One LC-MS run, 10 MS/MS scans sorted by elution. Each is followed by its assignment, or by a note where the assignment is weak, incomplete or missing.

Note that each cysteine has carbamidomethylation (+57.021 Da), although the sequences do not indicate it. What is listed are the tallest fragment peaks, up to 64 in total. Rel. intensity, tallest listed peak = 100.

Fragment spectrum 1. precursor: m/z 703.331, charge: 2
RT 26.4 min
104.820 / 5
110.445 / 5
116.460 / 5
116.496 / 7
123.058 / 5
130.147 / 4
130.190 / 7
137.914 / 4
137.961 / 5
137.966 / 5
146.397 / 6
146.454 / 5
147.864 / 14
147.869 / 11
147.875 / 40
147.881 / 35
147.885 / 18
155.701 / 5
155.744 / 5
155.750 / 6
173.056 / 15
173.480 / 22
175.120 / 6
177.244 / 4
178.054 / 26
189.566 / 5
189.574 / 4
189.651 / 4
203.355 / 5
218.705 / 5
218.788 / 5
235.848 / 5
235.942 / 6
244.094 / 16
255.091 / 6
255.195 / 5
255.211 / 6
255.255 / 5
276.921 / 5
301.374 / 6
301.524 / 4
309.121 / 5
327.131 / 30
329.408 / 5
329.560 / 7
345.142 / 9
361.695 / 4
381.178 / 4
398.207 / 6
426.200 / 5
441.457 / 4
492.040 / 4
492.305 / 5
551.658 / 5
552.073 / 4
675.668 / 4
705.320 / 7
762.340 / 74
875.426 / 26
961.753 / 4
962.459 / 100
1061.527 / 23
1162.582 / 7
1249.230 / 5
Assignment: DGATVSIGTGEQDR 0.99
Marked peaks:
| m/z | ion |
|---|---|
| 173.056 | b2 |
| 175.120 | y1 |
| 244.094 | b3 |
| 327.131 | b4-H2O |
| 345.142 | b4 |
| 426.200 | b5-H2O |
| 705.320 | y6 |
| 762.340 | y7 |
| 875.426 | y8 |
| 962.459 | y9 |
| 1061.527 | y10 |
| 1162.582 | y11 |

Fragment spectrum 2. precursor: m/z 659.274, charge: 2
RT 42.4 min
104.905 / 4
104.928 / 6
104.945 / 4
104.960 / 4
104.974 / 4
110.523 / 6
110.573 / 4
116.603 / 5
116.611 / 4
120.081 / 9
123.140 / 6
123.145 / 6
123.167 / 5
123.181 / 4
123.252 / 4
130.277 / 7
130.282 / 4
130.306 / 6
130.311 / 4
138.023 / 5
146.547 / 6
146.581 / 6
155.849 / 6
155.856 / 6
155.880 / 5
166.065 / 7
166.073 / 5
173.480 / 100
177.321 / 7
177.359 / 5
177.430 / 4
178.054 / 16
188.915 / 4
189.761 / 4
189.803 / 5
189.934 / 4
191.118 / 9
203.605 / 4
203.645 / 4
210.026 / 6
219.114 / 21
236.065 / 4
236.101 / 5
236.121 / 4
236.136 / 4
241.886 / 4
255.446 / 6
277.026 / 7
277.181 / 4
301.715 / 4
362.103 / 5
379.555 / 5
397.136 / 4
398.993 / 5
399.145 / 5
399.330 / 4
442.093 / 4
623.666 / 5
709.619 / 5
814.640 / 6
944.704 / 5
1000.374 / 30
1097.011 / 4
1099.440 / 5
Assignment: FAVGDDDMYER 0.60
Marked peaks:
| m/z | ion |
|---|---|
| 120.081 | F immonium |
| 191.118 | a2 |
| 219.114 | b2 |
| 1000.374 | y8 |
| 1099.440 | y9 |

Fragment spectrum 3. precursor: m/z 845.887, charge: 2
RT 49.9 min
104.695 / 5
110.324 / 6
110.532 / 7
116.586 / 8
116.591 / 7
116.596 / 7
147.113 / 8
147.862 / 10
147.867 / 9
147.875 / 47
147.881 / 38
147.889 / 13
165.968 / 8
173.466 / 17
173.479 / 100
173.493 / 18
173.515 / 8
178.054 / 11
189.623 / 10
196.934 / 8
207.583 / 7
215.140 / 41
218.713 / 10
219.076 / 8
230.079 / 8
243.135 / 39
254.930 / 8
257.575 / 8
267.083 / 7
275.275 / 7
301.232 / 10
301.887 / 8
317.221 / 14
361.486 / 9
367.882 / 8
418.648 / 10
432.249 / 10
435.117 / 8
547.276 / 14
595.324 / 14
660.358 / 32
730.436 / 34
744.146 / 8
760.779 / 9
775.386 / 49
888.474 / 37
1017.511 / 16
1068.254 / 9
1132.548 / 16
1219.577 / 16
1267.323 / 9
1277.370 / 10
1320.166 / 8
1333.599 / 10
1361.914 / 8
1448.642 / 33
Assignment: IEDNSDELDLDDAVK 0.99
Marked peaks:
| m/z | ion |
|---|---|
| 147.113 | y1 |
| 215.140 | a2 |
| 243.135 | b2 |
| 317.221 | y3 |
| 432.249 | y4 |
| 547.276 | y5 |
| 660.358 | y6 |
| 775.386 | y7 |
| 888.474 | y8 |
| 1017.511 | y9 |
| 1132.548 | y10 |
| 1219.577 | y11 |
| 1333.599 | y12 |
| 1448.642 | y13 |

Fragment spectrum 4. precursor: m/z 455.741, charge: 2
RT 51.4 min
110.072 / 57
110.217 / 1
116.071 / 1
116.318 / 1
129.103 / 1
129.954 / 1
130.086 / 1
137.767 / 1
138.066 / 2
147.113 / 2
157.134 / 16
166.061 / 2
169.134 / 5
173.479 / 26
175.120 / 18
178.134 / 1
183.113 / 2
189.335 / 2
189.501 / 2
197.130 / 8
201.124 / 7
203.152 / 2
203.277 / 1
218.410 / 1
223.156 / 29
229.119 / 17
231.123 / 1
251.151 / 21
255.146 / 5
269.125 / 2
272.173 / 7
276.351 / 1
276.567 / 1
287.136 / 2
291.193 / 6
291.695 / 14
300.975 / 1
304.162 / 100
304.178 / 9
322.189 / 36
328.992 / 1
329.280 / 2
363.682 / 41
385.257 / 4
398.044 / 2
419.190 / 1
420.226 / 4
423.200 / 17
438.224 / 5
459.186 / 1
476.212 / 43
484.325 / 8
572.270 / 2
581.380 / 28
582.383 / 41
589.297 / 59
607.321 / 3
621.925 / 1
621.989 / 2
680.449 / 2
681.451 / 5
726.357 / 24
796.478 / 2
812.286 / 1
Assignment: ALHIGDER 0.99
Marked peaks:
| m/z | ion |
|---|---|
| 110.072 | H immonium |
| 157.134 | a2 |
| 175.120 | y1 |
| 223.156 | internal LH-CO |
| 251.151 | internal LH |
| 287.136 | y2-NH3 |
| 304.162 | y2 |
| 304.178 | b3-H2O |
| 322.189 | b3 |
| 363.682 | y6++ |
| 419.190 | y3 |
| 420.226 | y7++ |
| 423.200 | internal HIGD |
| 459.186 | y4-NH3 |
| 476.212 | y4 |
| 572.270 | y5-NH3 |
| 589.297 | y5 |
| 607.321 | b6 |
| 726.357 | y6 |
Further peaks fit a co-eluting peptide: LDVPVIPR [z=2] - b2 229.119, y2 272.173, y3 385.257, y4 484.325, y5 581.380, y6 680.449

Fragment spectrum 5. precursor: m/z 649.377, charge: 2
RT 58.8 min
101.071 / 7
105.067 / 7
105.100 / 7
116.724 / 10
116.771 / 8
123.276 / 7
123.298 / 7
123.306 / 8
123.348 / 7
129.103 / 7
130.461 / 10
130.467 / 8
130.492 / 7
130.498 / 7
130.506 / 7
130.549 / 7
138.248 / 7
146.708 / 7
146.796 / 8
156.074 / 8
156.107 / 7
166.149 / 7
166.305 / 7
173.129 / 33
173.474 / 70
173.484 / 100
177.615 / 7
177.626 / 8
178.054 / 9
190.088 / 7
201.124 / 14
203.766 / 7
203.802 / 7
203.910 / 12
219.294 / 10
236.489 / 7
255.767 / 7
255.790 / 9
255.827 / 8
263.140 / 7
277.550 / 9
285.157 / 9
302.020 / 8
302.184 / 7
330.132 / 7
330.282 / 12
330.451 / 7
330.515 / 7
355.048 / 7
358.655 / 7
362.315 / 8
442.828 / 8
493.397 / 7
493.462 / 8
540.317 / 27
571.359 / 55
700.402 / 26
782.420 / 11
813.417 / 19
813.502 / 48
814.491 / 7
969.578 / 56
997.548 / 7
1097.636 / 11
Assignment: TVQGVLEPIVSR 0.90
Marked peaks:
| m/z | ion |
|---|---|
| 101.071 | Q immonium |
| 173.129 | a2 |
| 201.124 | b2 |
| 285.157 | internal VQG |
| 540.317 | y10-H2O++ |
| 571.359 | y5 |
| 700.402 | y6 |
| 969.578 | y9 |
| 1097.636 | y10 |

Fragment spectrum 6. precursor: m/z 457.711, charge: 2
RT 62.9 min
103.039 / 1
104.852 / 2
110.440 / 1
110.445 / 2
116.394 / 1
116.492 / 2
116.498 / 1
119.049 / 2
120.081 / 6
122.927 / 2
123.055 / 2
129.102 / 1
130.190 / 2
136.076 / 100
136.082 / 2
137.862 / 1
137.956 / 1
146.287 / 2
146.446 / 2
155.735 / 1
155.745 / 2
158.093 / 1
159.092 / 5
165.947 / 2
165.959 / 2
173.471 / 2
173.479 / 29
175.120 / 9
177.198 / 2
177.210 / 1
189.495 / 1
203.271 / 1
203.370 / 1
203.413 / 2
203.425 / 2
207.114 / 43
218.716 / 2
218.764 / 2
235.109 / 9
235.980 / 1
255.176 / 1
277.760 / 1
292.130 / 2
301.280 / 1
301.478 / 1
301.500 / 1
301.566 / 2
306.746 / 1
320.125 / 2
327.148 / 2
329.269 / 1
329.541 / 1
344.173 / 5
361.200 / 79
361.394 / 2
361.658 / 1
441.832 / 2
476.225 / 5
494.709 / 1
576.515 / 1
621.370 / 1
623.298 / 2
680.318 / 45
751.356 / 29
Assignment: YAGFDWR 0.99
Marked peaks:
| m/z | ion |
|---|---|
| 120.081 | F immonium |
| 136.076 | Y immonium |
| 158.093 | y1-NH3 |
| 159.092 | W immonium |
| 175.120 | y1 |
| 207.114 | a2 |
| 235.109 | b2 |
| 292.130 | b3 |
| 320.125 | internal GFD |
| 344.173 | y2-NH3 |
| 361.200 | y2 |
| 476.225 | y3 |
| 623.298 | y4 |
| 680.318 | y5 |
| 751.356 | y6 |

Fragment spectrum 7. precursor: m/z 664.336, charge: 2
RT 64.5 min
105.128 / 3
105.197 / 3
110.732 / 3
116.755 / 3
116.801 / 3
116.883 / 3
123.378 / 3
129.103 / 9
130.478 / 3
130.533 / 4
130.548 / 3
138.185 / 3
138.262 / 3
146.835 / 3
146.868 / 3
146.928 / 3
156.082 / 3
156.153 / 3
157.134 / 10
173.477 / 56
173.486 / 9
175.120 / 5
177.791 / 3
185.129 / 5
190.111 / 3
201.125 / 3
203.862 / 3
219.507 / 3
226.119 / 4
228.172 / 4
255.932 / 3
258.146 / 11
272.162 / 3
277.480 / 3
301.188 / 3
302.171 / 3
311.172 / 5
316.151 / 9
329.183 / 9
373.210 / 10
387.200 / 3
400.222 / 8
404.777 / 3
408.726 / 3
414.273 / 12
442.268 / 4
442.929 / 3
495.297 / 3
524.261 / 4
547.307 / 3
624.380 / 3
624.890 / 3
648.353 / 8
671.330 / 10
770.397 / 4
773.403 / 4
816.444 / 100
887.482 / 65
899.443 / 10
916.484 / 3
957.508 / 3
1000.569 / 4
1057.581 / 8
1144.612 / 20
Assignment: LSDIEVFHPDR 0.90
Marked peaks:
| m/z | ion |
|---|---|
| 175.120 | y1 |
| 201.125 | b2 |
| 316.151 | b3 |
| 387.200 | y3 |
| 524.261 | y4 |
| 671.330 | y5 |
| 770.397 | y6 |
| 899.443 | y7 |
Further peaks fit a co-eluting peptide: LASGIAPATAMLGR [z=2] - b2 185.129, b3 272.162, b4 329.183, b5 442.268, y5 547.307, y6 648.353, y8 816.444, y9 887.482, y10 1000.569, y11 1057.581

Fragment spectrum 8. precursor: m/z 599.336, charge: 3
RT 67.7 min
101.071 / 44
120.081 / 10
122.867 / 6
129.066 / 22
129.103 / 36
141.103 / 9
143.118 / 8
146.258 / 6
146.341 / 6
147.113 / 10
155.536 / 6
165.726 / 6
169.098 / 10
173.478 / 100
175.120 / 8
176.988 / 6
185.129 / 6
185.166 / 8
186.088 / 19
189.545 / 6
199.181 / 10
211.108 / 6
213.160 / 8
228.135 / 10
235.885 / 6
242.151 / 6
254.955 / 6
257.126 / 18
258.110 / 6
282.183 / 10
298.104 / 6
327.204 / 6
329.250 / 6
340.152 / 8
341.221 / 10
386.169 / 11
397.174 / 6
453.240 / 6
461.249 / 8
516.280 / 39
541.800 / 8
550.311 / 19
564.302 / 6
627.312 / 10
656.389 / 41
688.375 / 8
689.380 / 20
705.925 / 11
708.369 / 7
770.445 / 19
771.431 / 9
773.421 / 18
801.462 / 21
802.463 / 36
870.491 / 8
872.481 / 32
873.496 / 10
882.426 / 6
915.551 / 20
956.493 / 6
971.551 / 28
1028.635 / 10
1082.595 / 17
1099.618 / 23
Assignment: AGQEVLVQVVKEPTGNK 0.99
Marked peaks:
| m/z | ion |
|---|---|
| 101.071 | a2 |
| 129.066 | b2 |
| 129.103 | y1-H2O |
| 147.113 | y1 |
| 185.166 | internal VL-CO |
| 186.088 | internal GQ |
| 213.160 | internal VL |
| 228.135 | internal VQ |
| 257.126 | b3 |
| 258.110 | internal QE |
| 327.204 | internal VQV |
| 341.221 | internal LVQ |
| 386.169 | b4 |
| 516.280 | y5 |
| 541.800 | y10-NH3++ |
| 550.311 | y10++ |
| 627.312 | y6-H2O |
| 656.389 | y12++ |
| 705.925 | y13++ |
| 770.445 | y14++ |
| 773.421 | y7 |
| 872.481 | y8 |
| 971.551 | y9 |
| 1082.595 | y10-NH3 |
| 1099.618 | y10 |
Further peaks fit a co-eluting peptide: APLILQVSAGAR [z=2] - b2 169.098, y1 175.120, b3 282.183, y5 461.249, y7 688.375, y8 801.462

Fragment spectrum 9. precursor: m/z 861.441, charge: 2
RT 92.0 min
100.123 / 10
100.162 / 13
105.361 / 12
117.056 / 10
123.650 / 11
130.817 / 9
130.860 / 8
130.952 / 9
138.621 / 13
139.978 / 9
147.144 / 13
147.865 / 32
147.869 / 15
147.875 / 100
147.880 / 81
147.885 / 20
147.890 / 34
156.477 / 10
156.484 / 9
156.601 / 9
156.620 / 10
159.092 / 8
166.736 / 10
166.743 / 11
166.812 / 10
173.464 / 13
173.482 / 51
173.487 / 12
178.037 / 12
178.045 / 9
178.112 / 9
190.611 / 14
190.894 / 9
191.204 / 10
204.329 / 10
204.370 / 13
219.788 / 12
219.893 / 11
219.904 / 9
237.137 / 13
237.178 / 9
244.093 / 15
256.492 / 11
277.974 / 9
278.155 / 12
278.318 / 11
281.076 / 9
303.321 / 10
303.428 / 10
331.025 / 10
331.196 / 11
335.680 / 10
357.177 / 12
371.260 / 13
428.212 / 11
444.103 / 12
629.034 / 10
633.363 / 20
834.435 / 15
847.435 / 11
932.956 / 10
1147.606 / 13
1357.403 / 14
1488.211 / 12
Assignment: GADIAFDVVSNPEFLK 0.90
Marked peaks:
| m/z | ion |
|---|---|
| 244.093 | b3 |
| 357.177 | b4 |
| 428.212 | b5 |
| 633.363 | y5 |
| 834.435 | y7 |
| 1147.606 | y10 |

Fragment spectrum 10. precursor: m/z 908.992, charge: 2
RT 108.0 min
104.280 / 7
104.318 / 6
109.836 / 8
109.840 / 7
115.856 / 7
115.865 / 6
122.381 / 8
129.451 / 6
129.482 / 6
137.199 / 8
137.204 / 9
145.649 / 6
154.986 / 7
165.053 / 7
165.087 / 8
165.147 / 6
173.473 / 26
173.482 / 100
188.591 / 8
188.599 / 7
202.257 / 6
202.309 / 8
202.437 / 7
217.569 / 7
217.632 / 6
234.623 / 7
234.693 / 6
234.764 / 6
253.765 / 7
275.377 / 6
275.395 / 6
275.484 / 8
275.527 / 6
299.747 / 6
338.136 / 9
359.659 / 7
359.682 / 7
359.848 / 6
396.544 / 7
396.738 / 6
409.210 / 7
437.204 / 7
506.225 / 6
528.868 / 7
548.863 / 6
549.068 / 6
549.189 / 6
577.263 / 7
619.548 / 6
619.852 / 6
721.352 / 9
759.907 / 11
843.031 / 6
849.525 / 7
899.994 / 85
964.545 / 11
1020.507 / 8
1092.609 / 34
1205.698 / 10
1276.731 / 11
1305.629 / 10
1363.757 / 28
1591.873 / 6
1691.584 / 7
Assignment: QPEVSALQDLTIYALR 0.90
Marked peaks:
| m/z | ion |
|---|---|
| 338.136 | b3-NH3 |
| 437.204 | b4-NH3 |
| 849.525 | y7 |
| 899.994 | precursor-H2O++ |
| 964.545 | y8 |
| 1092.609 | y9 |
| 1205.698 | y10 |
| 1276.731 | y11 |
| 1363.757 | y12 |
| 1591.873 | y14 |

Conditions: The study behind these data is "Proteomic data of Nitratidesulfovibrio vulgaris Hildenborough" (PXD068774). organism=Nitratidesulfovibrio vulgaris str. Hildenborough. The study examines how the sulfonamide antibiotic sulfamethoxazole (SMX) affects the physiology and proteome of the sulfate-reducing bacterium Nitratidesulfovibrio vulgaris Hildenborough, which transforms SMX anaerobically. Triplicate cultures grown on hydrogen plus acetate with sulfate, with or without 100 µM SMX, and SMX cultures grown with lactate and sulfate were harvested in stationary phase for label-free shotgun proteomics. The sample: strain: Hildenborough DSM 644; material: whole cell pellet; treatment: no sulfamethoxazole; dose: 0 µM; medium: hydrogen, acetate, sulfate; time: day 31, late stationary phase; extract: tryptic digest of crude extract. The digest was prepared with trypsin. Fragmentation was carried out by HCD, with Orbitrap Fusion as the instrument.